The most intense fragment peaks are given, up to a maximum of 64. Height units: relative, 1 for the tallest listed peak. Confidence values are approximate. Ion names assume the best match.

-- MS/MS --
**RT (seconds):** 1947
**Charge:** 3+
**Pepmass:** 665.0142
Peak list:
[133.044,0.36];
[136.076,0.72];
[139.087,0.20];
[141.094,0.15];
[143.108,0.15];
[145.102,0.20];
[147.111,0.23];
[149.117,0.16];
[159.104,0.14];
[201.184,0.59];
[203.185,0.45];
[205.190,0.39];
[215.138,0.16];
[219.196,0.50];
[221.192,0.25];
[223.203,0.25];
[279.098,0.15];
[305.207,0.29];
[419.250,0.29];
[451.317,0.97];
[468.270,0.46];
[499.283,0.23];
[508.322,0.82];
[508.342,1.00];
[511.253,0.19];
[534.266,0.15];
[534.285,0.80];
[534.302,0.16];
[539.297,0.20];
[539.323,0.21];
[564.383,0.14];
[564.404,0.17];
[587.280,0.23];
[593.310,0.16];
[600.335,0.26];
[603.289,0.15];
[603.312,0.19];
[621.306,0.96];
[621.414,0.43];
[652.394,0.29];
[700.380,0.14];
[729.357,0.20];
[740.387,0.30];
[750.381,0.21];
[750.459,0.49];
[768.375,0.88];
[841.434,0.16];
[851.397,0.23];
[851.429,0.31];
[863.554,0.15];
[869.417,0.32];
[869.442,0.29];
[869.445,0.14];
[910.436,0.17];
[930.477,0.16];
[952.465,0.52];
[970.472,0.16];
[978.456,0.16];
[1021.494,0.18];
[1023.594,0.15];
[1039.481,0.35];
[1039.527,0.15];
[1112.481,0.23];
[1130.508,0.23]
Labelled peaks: 133.044 (imm C(cam)) | 419.250 (b1) | 451.317 (y1) | 508.342 (y2) | 534.285 (b2) | 593.310 (a3) | 603.312 (b3-H2O) | 621.306 (b3) | 621.414 (y3) | 740.387 (a4) | 750.381 (b4-H2O) | 750.459 (y4) | 768.375 (b4) | 841.434 (a5) | 851.429 (b5-H2O) | 863.554 (y5) | 869.442 (b5) | 952.465 (b6-H2O) | 970.472 (b6) | 1023.594 (y6) | 1112.481 (b7-H2O) | 1130.508 (b7)
Top candidate: [+304.2054]-NDSFTTC[+57.0215]IELGK[+304.2054]
ID confidence: 0.99
Matched intensity: 46%
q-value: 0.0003
Observed mass: 1992.021 Da

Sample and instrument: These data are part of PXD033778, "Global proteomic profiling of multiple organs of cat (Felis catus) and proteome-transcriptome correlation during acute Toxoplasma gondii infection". The sample comes from Felis catus. Conditions of this sample: time: 7 days post-infection. The proteins were cleaved with trypsin. Instrument: TripleTOF 5600.